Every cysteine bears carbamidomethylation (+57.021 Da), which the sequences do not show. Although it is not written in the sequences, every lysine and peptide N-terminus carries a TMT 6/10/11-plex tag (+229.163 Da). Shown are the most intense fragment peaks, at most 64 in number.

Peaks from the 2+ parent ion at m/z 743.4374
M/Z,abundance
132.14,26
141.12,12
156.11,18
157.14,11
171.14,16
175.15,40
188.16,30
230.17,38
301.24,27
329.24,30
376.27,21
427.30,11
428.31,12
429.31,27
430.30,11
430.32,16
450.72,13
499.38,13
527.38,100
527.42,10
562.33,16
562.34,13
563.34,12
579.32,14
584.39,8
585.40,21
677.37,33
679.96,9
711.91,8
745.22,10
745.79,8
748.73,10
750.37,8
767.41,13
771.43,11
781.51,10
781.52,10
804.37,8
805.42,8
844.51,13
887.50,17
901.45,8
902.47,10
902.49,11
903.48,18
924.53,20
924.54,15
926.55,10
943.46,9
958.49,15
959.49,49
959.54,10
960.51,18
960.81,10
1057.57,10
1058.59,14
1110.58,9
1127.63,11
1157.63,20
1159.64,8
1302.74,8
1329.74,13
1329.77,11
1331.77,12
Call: VVVGPQDADK, probability 0.99
Formula: C60[13C]8H114N14[15N]2O20
Precursor error: -0.1 ppm
Explained intensity: 41%
Backbone bonds with an ion: 8 of 9
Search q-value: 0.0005
From protein: Uncharacterized protein (HaLaN_13418, A0A699ZC89)
Position in protein: 67-76
Measured neutral mass: 1484.860 Da
Stretches of unproven order: A8-D9
Assigned peaks: {"230.17": "whole tag", "301.24": "a1+", "329.24": "b1+", "376.27": "y1+", "428.31": "b2+", "499.38": "a3+", "527.38": "b3+", "562.34": "y3+", "579.32": "y9++", "584.39": "b4+", "677.37": "y4+", "805.42": "y5+", "902.47": "y6+", "924.54": "b7+", "959.49": "y7+", "1058.59": "y8+", "1110.58": "b9+", "1157.63": "y9+"}

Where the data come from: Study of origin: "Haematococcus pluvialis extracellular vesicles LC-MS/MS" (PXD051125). The study profiles the proteins of extracellular vesicles isolated from the culture medium of the microalga Haematococcus pluvialis at three growth stages (green vegetative motile, green nonmotile, red nonmotile cyst), grown under high light and sodium acetate stress. Two biological replicates per stage were TMT-labelled, pooled, and fractionated by HPLC before LC-MS/MS. Conditions of this sample: organism: Haematococcus pluvialis; material: extracellular vesicles from culture medium; treatment: high light (350 µmol/m2/s) and sodium acetate (45 mM) stress; extract: exosome protein extraction kit, tryptic peptides; method: TMT labelling, HPLC fractionation, LC-MS/MS. Digestion: trypsin.